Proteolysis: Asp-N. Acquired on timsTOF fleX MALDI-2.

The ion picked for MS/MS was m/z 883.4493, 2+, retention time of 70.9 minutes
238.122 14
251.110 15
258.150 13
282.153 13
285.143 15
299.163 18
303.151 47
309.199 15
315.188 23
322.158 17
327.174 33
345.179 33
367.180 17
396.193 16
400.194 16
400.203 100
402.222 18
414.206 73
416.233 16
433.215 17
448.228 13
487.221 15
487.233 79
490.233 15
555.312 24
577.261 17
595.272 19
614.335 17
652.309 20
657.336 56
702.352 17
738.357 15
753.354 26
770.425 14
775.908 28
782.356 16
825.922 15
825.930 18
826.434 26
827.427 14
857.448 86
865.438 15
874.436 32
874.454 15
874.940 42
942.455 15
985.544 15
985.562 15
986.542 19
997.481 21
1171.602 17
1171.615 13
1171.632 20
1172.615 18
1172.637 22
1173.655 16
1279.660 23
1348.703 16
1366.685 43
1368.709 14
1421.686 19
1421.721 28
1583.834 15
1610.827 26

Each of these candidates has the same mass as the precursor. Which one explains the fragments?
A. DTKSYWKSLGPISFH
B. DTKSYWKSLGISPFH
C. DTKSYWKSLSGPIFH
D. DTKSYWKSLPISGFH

B, DTKSYWKSLGISPFH. Matched ions (b and y): 11 for A, 15 for B, 12 for C and 11 for D.

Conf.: almost certain
Interpreted peaks: 303.151 (y2), 400.194 (y3), 487.233 (y4), 657.336 (y6), 770.425 (y7), 857.448 (y8), 985.544 (y9), 1171.632 (y10), 1421.721 (y12), 825.930 (y14^2), 345.179 (b3), 595.272 (b5), 1279.660 (b11), 1366.685 (b12), 1610.827 (b14), 702.352 (y12-H2O^2), 414.206 (b4-H2O), 577.261 (b5-H2O), 490.233 (b8-NH3^2), 1348.703 (b12-H2O), 874.436 (precursor-H2O^2), 874.940 (precursor-NH3^2), 826.434 (y14^2 isotope), 1172.637 (y10 isotope)